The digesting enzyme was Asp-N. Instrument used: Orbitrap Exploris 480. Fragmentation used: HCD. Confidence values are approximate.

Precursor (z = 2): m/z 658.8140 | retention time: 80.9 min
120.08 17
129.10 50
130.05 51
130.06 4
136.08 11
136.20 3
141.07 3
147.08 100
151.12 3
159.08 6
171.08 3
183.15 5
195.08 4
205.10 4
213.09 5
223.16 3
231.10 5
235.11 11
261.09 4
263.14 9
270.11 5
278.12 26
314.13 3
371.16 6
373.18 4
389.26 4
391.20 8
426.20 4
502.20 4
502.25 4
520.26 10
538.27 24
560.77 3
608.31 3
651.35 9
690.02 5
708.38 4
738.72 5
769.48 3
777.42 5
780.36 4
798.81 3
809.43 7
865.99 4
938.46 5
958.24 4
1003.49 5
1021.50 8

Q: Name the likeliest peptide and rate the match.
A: DFKFIGTETMQ 0.99

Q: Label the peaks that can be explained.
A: 120.08 is imm F, 130.05 is y1-NH3, 141.07 is GT-H2O internal, 147.08 is y1, 159.08 is GT internal, 213.09 is TE-H2O internal, 231.10 is TE internal, 235.11 is a2, 261.09 is y2-NH3, 278.12 is y2, 373.18 is b3-H2O, 389.26 is KFI internal, 391.20 is b3, 520.26 is b9²⁺, 538.27 is b4, 651.35 is b5, 708.38 is b6, 809.43 is b7, 938.46 is b8, 1021.50 is b9-H2O